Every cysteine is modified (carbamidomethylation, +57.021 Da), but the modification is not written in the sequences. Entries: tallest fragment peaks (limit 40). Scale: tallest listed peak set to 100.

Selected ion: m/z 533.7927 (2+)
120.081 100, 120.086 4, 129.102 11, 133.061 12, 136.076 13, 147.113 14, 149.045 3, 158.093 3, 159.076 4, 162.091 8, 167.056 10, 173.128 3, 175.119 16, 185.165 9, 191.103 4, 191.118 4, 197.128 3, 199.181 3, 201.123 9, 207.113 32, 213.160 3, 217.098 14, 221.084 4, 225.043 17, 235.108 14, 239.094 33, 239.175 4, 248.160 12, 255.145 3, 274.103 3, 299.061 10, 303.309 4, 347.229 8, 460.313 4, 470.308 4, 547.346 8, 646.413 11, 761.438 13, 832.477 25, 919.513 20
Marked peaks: 120.08 (imm F), 129.10 (y1-H2O+), 147.11 (y1+), 159.08 (int(SA)), 173.13 (int(SL-CO)), 185.17 (int(LV-CO)), 201.12 (int(SL)), 207.11 (a2+), 213.16 (int(LV)), 217.10 (b2-H2O+), 235.11 (b2+), 248.16 (y2+), 274.10 (int(SAN[Deamidated])), 347.23 (y3+), 460.31 (y4+), 547.35 (y5+), 646.41 (y6+), 761.44 (y7+), 832.48 (y8+), 919.51 (y9+)
First choice: FSAN[Deamidated]VSLVTK, probability 99%
Mods: deamidation on N4 | Theoretical neutral mass: 1065.5706 Da | Bonds covered: 9 of 9 | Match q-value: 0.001 | Source protein: Calsyntenin-2 (CLSTN2, A0A2B4S5H8) | Residues: 376-385 | Organism: Stylophora pistillata | Neutral mass: 1065.571 Da

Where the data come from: The protease used was trypsin. Source instrument: Q Exactive HF.